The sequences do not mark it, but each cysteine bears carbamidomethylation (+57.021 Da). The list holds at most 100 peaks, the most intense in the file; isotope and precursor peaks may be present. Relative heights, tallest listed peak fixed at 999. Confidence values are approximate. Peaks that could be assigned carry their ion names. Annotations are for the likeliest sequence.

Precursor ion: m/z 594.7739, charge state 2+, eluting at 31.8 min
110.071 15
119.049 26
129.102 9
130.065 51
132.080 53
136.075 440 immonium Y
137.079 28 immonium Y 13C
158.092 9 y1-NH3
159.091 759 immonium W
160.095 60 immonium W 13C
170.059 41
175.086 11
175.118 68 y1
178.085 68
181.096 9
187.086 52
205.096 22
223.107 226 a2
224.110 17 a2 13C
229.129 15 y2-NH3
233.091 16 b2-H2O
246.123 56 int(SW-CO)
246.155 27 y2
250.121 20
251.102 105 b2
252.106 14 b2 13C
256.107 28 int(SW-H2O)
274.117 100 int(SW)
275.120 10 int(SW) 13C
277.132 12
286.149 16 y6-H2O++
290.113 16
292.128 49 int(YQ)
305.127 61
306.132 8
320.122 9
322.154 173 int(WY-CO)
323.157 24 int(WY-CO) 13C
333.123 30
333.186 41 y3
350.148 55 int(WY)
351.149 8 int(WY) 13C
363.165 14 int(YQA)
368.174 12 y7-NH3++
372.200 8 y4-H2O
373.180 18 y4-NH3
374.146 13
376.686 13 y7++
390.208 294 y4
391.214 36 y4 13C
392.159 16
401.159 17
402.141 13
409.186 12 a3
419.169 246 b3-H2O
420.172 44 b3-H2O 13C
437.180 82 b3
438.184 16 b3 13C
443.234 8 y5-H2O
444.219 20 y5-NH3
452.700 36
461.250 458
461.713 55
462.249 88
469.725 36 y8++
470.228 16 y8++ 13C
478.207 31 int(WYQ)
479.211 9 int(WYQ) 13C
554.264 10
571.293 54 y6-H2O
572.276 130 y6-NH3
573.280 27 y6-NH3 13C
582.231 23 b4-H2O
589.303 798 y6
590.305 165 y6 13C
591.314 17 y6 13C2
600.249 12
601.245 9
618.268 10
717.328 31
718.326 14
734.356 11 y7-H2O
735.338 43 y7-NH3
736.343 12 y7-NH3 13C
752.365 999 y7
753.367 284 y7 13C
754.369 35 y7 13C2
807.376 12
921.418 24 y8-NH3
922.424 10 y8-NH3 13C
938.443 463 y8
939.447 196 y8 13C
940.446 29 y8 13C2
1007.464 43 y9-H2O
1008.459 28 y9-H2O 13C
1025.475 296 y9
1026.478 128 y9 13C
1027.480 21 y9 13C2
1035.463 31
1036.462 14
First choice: YSWYQAGSAR
Confidence: firm
Modifications: none
Chemical formula: C54H73N15O16
Monoisotopic mass: 1187.5360 Da
Mass error: -2.3 ppm
Intensity explained: 84%
Protein match: Immunoglobulin superfamily member 8 (IGSF8, Q969P0)
Location: 555-564
Organism: Homo sapiens

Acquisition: Origin (species): Homo sapiens. MS/MS fragmentation: HCD.